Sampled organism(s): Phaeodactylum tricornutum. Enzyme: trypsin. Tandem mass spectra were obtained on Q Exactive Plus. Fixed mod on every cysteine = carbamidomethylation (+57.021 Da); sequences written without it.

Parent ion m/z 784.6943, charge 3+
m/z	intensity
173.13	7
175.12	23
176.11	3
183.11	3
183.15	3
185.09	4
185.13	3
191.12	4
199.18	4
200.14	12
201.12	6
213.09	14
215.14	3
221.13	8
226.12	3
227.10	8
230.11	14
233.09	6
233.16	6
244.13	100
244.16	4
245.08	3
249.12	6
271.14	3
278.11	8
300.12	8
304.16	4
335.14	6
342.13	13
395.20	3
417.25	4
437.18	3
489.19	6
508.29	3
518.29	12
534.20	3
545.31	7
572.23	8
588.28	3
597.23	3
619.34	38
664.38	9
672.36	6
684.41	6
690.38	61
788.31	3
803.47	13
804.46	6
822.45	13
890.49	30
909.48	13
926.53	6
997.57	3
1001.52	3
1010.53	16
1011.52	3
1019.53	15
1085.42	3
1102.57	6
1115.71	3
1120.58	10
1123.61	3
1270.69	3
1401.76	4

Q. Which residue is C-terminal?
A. Arginine, i.e. R.

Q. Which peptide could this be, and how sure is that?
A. YNGFDFPDEFTESLATTLER - 0.99

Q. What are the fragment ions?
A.
mz,ion
690.38,y6
619.34,y5
890.49,y8
175.12,y1
1019.53,y9
803.47,y7
342.13,int(PDE)
518.29,y4
1120.58,y10
278.11,b2
672.36,y6-H2O
1102.57,y10-H2O
335.14,b3
489.19,int(FPDE)
417.25,y3
304.16,y2
597.23,b5
1001.52,y9-H2O
1085.42,b9
Probably co-isolated: FTFDSDLGTVFITSGTGVIGYR [z=3] - b2 249.12, y3 395.20, y4 508.29, y6 664.38, y8 822.45, y9 909.48, y10 1010.53, y11 1123.61